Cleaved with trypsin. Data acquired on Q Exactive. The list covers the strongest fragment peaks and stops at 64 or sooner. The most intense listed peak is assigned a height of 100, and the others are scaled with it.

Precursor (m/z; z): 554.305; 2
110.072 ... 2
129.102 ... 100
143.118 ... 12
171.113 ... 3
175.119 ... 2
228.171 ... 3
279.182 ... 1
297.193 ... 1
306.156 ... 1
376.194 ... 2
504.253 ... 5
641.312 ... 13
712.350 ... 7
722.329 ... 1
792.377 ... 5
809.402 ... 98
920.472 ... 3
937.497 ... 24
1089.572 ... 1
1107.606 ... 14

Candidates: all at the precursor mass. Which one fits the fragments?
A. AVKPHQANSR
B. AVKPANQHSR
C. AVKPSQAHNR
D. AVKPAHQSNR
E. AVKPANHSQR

D
b and y ions matched to peaks: 6 for A, 6 for B, 5 for C, 8 for D and 6 for E.

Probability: 99%
Peak annotations: y7 at 809.402, y8 at 937.497, precursor at 1107.606, y5 at 641.312, a2 at 143.118, y6 at 712.350, y7-NH3 at 792.377, y4 at 504.253, int. VK at 228.171, y8-NH3 at 920.472, b2 at 171.113, y3 at 376.194, H immonium at 110.072, y1 at 175.119, int. PAH at 306.156, int. KPA at 297.193